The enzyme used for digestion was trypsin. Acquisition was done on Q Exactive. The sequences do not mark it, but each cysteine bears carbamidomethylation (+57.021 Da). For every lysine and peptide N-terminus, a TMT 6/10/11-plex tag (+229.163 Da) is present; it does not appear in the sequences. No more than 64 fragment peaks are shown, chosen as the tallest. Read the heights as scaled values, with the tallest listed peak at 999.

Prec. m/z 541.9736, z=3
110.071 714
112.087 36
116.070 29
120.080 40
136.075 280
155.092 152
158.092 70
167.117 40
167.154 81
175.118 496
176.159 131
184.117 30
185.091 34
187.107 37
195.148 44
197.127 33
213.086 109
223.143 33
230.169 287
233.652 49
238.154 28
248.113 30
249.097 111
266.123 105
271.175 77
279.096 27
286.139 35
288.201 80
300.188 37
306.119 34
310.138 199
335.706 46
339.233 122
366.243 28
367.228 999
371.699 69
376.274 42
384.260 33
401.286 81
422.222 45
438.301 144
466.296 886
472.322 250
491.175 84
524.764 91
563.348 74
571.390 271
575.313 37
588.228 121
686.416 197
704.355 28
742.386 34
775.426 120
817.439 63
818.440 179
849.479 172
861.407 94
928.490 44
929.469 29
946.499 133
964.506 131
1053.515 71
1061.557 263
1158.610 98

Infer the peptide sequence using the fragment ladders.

Given a precursor m/z of 541.9736 and a charge of 3+, the neutral mass equals 1622.899 Da.

y series, C-terminal end first, starting from the mass of water plus a proton (19.018):
y1 175.118: +156.100 = R
y2 288.201: +113.083 = L/I
y3 401.286: +113.085 = L/I
y4 472.322: +71.036 = A
y5 571.390: +99.068 = V
y6 686.416: +115.026 = D
y7 849.479: +163.063 = Y
y8 964.506: +115.027 = D
y9 1061.557: +97.051 = P
y10 1158.610: +97.053 = P
What is left from the last y ion to MH+: 465.30 = possibly H + V, after taking off the terminal +229.16

Reading the b ions from the N-terminus, with a proton (1.007) as the start:
b1 367.228: +366.221 = H with the terminal +229.16
b2 466.296: +99.068 = V
b3 563.348: +97.052 = P
b5 775.426: +212.078 = possibly D + P
b7 1053.515: +278.089 = possibly D + Y, or F + M, or M + M(+15.99)

This spectrum was matched to HVPPDYDVALLR, which has a computed mass of 1622.898 Da. The ladders do not distinguish L from I.

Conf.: high
Marked peaks:
110.07 → immonium H
112.09 → immonium R-NH3
136.08 → immonium Y
158.09 → y1-NH3
175.12 → y1
184.12 → b1++
185.09 → internal-PD-CO
197.13 → internal-VP
213.09 → internal-PD
230.17 → whole tag
233.65 → b2++
271.18 → y2-NH3
279.10 → internal-DY
286.14 → internal-DVA
288.20 → y2
310.14 → internal-PPD
339.23 → a1
367.23 → b1
384.26 → y3-NH3
401.29 → y3
438.30 → a2
466.30 → b2
472.32 → y4
491.18 → internal-PDYD
563.35 → b3
571.39 → y5
588.23 → internal-PPDYD
686.42 → y6
775.43 → b5
849.48 → y7
946.50 → y8-H2O
964.51 → y8
1053.52 → b7
1061.56 → y9
1158.61 → y10